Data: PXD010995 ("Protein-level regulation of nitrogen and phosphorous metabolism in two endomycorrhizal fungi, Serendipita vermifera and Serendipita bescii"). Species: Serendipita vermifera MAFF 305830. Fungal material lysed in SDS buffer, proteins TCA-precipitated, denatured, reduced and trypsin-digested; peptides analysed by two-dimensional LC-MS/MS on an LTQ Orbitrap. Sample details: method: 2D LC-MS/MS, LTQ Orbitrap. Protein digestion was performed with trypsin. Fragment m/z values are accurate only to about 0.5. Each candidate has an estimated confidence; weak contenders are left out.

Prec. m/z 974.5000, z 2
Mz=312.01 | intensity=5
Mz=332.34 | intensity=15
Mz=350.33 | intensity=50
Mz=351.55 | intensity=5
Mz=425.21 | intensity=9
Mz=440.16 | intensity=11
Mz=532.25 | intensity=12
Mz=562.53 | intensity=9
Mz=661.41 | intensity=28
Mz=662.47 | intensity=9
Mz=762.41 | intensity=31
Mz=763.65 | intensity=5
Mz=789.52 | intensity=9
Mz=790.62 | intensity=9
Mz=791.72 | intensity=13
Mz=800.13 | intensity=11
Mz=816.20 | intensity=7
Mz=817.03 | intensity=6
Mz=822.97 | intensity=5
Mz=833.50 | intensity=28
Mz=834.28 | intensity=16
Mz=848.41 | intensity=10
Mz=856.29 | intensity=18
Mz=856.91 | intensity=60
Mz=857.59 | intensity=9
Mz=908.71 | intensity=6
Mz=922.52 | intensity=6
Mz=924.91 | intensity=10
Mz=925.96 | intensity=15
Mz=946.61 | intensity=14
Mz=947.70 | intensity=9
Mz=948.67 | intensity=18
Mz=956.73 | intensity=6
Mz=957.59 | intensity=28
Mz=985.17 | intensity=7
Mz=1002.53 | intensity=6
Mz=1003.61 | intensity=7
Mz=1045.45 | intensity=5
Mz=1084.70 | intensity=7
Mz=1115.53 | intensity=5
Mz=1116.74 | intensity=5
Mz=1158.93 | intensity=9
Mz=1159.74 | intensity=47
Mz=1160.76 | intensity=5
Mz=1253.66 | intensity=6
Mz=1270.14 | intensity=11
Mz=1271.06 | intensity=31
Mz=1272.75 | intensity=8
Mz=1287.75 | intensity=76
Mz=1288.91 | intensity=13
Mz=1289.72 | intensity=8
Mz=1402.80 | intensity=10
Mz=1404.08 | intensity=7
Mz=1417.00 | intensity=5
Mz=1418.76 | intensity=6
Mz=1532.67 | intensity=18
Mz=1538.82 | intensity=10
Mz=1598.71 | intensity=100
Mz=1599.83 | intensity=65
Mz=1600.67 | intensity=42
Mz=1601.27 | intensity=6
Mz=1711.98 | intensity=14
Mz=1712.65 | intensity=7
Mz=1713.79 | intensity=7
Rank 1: VHLPVDQGGVLATENQ[Deamidated]NR
Estimated probability: 45%
Close rivals: VHLPVDQGGVLATENQN[Deamidated]R, probability 35%; VHLPVDQGGVLATEN[Deamidated]QNR, probability 15%
Protein's organism: Serendipita vermifera
Interpreted peaks for the first candidate:
- 532.25: y4
- 762.41: y6
- 833.50: y7
- 946.61: y8
- 1159.74: y11
- 1287.75: y12
- 1402.80: y13
- 1598.71: y15
- 800.13: y15 2+
- 1711.98: y16
- 856.91: y16 2+
- 350.33: b3
- 789.52: b7
- 1002.53: b10
- 1417.00: b14
- 1084.70: y10-H2O
- 332.34: b3-H2O
- 661.41: y5 or b6
- 947.70: y8 isotope
- 1160.76: y11 isotope
- 1288.91: y12 isotope
- 1599.83: y15 isotope